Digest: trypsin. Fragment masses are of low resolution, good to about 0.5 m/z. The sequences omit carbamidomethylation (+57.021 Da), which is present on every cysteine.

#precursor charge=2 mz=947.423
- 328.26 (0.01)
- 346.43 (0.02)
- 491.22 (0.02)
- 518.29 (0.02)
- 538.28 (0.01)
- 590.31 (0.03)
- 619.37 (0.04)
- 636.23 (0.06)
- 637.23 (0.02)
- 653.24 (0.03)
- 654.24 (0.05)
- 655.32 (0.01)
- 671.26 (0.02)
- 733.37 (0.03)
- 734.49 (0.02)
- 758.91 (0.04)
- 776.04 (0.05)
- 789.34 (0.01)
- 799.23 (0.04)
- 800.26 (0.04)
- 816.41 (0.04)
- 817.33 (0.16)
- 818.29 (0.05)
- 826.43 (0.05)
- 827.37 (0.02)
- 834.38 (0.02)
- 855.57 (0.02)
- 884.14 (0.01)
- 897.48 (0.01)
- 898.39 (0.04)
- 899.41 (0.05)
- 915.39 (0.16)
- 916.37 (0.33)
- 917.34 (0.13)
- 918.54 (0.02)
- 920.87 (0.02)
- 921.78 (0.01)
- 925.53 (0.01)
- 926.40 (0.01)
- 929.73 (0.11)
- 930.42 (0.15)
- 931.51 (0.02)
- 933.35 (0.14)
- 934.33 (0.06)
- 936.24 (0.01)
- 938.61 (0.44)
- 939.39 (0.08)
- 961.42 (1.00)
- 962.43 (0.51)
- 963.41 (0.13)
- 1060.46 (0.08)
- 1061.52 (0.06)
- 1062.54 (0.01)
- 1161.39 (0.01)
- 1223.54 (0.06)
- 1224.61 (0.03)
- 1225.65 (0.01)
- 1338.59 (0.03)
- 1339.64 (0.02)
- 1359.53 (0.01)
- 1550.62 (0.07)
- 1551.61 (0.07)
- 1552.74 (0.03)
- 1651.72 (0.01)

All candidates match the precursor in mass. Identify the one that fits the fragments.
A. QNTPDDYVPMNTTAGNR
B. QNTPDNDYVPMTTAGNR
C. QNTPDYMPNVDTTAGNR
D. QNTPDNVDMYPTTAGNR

(A)

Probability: 99%
Fragment matches: y5 518.29, y6 619.37, y7 733.37, y9 961.42, y10 1060.46, y11 1223.54, y12 1338.59, y14 1550.62, y14(2+) 776.04, y15(2+) 826.43, b6 671.26, b7 834.38, b8 933.35, b6-18 653.24, b6-17 654.24, b7-18 816.41, b8-18 915.39, b8-17 916.37, b12-17 1359.53, b7-17 or y15-18(2+) 817.33, precursor-18(2+) 938.61, b6-17 iso1 655.32, b8-17 iso1 917.34, b8 iso1 934.33, y9 iso1 962.43, y10 iso1 1061.52, y11 iso1 1224.61, y12 iso1 1339.64, y14 iso1 1551.61